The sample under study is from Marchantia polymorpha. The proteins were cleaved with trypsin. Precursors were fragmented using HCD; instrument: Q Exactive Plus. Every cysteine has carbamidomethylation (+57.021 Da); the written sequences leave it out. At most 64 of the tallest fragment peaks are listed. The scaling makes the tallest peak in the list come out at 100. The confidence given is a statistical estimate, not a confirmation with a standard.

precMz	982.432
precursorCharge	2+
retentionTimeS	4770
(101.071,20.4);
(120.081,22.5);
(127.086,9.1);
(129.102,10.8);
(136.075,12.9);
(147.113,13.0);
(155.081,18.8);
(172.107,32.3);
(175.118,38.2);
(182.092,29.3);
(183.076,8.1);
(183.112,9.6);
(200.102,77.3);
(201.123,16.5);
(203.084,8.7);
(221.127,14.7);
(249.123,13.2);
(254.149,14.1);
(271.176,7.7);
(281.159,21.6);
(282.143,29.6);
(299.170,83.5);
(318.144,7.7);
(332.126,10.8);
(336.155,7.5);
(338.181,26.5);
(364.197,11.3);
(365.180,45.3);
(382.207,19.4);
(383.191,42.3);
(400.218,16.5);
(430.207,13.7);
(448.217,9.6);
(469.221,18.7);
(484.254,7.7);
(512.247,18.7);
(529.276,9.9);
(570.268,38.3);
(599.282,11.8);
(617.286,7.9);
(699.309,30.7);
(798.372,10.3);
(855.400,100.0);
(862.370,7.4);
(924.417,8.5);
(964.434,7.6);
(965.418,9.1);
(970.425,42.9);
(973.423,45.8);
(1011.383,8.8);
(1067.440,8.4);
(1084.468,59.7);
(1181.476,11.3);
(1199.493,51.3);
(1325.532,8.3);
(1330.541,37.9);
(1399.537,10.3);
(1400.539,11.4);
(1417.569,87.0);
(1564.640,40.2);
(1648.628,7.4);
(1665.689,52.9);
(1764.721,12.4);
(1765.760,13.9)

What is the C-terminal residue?
Arginine, i.e. R.

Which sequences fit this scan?
QAVTFSMDNN[Deamidated]GVETMYR - 0.99

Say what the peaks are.
855.400 y7
1417.569 y12
299.170 b3
200.102 b2
1084.468 y9
1665.689 y14
1199.493 y10
973.423 prec-H2O++
970.425 y8
383.191 b4-NH3
1564.640 y13
570.268 y4
175.118 y1
1330.541 y11
172.107 a2
699.309 y5
282.143 b3-NH3
182.092 b2-H2O
338.181 y2
120.081 immonium F
281.159 b3-H2O
101.071 a1
382.207 b4-H2O
469.221 y3
400.218 b4
201.123 internal VT
221.127 internal TF-CO
249.123 internal TF
136.075 immonium Y
1400.539 y12-NH3
1181.476 y10-H2O
798.372 y6
529.276 b5-H2O
183.112 internal VT-H2O
1067.440 y9-NH3
183.076 b2-NH3
617.286 b6-NH3
271.176 a3
318.144 internal TFS-H2O
336.155 internal TFS
862.370 b8-H2O

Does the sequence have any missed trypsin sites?
None were missed.